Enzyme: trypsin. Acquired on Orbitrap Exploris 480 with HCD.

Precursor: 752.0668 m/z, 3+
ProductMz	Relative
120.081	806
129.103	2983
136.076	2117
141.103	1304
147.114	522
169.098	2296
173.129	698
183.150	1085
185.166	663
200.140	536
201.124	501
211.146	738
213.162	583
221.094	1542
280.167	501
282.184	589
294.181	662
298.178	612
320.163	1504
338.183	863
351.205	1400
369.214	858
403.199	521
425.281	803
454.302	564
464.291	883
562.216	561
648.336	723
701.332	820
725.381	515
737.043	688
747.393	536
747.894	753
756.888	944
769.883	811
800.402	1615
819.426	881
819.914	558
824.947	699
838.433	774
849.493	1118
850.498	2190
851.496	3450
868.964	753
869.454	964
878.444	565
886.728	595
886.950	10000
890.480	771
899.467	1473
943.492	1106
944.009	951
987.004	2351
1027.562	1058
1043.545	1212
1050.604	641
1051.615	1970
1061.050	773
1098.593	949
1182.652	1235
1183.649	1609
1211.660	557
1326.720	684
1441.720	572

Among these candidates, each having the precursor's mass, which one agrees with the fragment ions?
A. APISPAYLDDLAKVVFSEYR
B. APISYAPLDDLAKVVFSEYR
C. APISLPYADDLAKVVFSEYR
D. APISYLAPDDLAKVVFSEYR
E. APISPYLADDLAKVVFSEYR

Answer: C
Matched fragment ions of the b and y series: 15 for A, 15 for B, 18 for C, 16 for D and 16 for E.

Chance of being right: 0.99
Fragment matches:
ion	m/z
y15++	886.950
y17++	987.004
b2+	169.098
Imm-Y	136.076
y6+	800.402
y7+	899.467
b4-H2O+	351.205
a2+	141.103
y18++	1043.545
y16++	943.492
internal-PI-CO	183.150
y8+	1027.562
y9+	1098.593
y13++	756.888
b5-H2O+	464.291
y2+	338.183
b4+	369.214
y5+	701.332
Imm-F	120.081
y14++	838.433
y13-H2O++	747.894
internal-PI	211.146
internal-IS-CO	173.129
y11+	1326.720
internal-PIS	298.178
b3+	282.184
y12+	1441.720
y15-NH3++	878.444
internal-PYADD	562.216
y10+	1211.660
internal-AK	200.140
internal-IS	201.124
internal-PIS-H2O	280.167